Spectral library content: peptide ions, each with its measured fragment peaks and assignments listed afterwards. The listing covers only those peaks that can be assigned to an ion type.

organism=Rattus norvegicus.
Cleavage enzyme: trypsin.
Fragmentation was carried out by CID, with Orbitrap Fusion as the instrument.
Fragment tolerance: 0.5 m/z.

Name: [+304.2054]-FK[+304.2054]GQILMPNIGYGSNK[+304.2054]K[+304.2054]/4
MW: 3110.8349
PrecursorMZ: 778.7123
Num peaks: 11
535.35 406 b4++
591.97 406 b5++
648.48 810 b6++
713.99 796 b7++
762.41 431 b8++
794.88 270 y9++
819.57 279 b9++
843.53 999 y10++
876.10 207 b10++
909.03 253 y11++
966.04 928 y12++
Match probability: 0.99

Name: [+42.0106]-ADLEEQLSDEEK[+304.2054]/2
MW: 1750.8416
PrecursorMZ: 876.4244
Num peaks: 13
451.31 441 y1
471.29 333 b4
580.39 271 y2
710.45 246 b6-H2O
711.35 340 b6-NH3
728.37 324 b6
824.44 488 y4
841.47 999 b7
867.51 430 precursor-H2O++
911.48 729 y5
912.44 224 y5 13C
1024.57 239 y6
1172.43 207 b10
Match probability: 0.99

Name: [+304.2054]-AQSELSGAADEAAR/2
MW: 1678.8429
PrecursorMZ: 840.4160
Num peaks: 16
376.29 433 b1
424.29 470 y9++
446.24 672 y4
632.43 335 y6
720.43 500 b4
760.39 354 y8
830.40 540 y9-NH3
831.47 999 precursor-H2O++
847.41 630 y9
960.38 316 y10
1176.59 633 y12
1177.57 475 y12 13C
1234.68 818 b10
1235.65 396 b10 13C
1304.66 538 y13
1305.62 364 y13 13C
Match probability: 0.98

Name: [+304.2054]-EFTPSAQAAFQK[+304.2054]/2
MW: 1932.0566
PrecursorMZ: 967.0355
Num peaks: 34
434.30 425 b1
451.34 155 y1
562.40 99 y2-NH3
579.34 93 y2
581.35 329 b2
582.31 98 b2 13C
664.40 345 b3-H2O
665.45 125 b3-H2O 13C
682.43 597 b3
683.48 233 b3 13C
726.49 192 y3
797.57 127 y4
798.45 81 y4 13C
866.47 111 b5
868.60 176 y5
869.51 94 y5 13C
937.55 169 b6
958.03 311 precursor-H2O++
996.61 76 y6
1065.56 165 b7
1066.52 93 b7 13C
1067.67 94 y7
1136.59 118 b8
1137.60 107 b8 13C
1207.59 189 b9
1208.63 138 b9 13C
1251.73 999 y9
1252.68 790 y9 13C
1352.70 181 y10
1354.74 236 b10
1355.74 124 b10 13C
1482.78 190 b11
1483.86 161 b11 13C
1499.84 268 y11
Match probability: 0.99